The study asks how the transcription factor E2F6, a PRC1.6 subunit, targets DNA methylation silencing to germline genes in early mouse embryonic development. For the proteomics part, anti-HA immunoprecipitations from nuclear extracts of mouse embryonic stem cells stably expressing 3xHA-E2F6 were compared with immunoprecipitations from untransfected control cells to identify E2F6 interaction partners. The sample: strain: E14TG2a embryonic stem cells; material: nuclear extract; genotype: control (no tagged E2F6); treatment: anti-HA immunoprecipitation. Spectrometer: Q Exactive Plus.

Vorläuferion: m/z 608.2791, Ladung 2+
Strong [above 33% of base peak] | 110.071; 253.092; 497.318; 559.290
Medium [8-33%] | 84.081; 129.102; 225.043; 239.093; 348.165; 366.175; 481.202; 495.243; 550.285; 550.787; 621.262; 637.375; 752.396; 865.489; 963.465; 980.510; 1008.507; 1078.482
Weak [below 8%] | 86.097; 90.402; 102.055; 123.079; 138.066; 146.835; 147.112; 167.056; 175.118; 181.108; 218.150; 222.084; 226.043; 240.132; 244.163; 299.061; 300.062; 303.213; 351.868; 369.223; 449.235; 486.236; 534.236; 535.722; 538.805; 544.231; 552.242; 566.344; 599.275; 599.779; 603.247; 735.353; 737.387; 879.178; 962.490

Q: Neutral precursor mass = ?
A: Mass (neutral) 1214.544 Da, computed as (m/z − 1.00728) × 2.

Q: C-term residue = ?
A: Lysine, symbol K.

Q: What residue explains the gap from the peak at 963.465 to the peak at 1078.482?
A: The match is aspartate (D): gap 115.017, residue mass 115.027.

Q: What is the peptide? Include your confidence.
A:
- HDLDAS[Phospho]PPRK - 99%

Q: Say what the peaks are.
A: [(84.081, "K-NH3 immonium"), (86.097, "L/I immonium"), (110.071, "H immonium"), (129.102, "y(1)-H2O+"), (147.112, "y(1)+"), (253.092, "b(2)+"), (303.213, "y(2)+"), (348.165, "b(3)-H2O+"), (366.175, "b(3)+"), (481.202, "b(4)+"), (486.236, "b(9)-H3PO4++"), (497.318, "y(4)+"), (552.242, "b(5)+"), (559.290, "parent-H3PO4++"), (566.344, "y(5)-H3PO4+"), (599.275, "parent-H2O++"), (621.262, "b(6)-H3PO4+"), (637.375, "y(6)-H3PO4+"), (735.353, "y(6)+"), (752.396, "y(7)-H3PO4+"), (865.489, "y(8)-H3PO4+"), (963.465, "y(8)+"), (980.510, "y(9)-H3PO4+"), (1078.482, "y(9)+")]

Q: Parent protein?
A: BUD13 homolog (Bud13, Q8R149), residues 233 to 242.

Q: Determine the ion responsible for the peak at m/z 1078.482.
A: What appears at m/z 1078.482 is y(9)+, namely the last 9 residues (DLDASPPRK), charge 1+.

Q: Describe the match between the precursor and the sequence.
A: Expected m/z 608.2795; deviation -0.7 ppm.